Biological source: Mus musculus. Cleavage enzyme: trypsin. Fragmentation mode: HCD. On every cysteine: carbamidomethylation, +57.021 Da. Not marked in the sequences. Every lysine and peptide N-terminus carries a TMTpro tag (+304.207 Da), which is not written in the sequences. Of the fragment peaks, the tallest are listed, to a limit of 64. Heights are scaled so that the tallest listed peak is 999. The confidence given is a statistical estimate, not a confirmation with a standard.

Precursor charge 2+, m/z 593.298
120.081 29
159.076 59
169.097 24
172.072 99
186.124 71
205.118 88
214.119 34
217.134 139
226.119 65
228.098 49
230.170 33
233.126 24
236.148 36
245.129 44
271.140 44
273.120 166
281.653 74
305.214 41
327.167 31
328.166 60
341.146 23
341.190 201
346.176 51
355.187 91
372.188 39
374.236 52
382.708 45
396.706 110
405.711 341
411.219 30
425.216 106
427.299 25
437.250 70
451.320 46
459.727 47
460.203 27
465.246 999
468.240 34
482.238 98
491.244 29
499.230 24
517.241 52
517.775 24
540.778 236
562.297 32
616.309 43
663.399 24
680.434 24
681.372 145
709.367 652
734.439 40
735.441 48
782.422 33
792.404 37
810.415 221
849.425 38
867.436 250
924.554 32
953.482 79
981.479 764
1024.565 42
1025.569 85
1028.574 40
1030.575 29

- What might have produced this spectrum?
  CPFTGNVS (prob. 0.99)

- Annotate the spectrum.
  120.081 is F immonium | 159.076 is TG internal | 172.072 is GN internal | 186.124 is NV-CO internal | 205.118 is y2 | 214.119 is NV internal | 217.134 is PF-CO internal | 245.129 is PF internal | 271.140 is GNV internal | 273.120 is TGN internal | 305.214 is cleaved tag | 328.166 is PFT-H2O internal | 346.176 is PFT internal | 372.188 is TGNV internal | 437.250 is a1 | 460.203 is y5-NH3 | 465.246 is b1 | 517.241 is PFTGN internal | 562.297 is b2 | 616.309 is PFTGNV internal | 681.372 is a3 | 709.367 is b3 | 782.422 is a4 | 792.404 is b4-H2O | 810.415 is b4 | 849.425 is b5-H2O | 867.436 is b5 | 953.482 is a6 | 981.479 is b6

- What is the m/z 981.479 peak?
  The annotation at m/z 981.479 is b6, which stands for the first 6 residues (CPFTGN), charge 1+.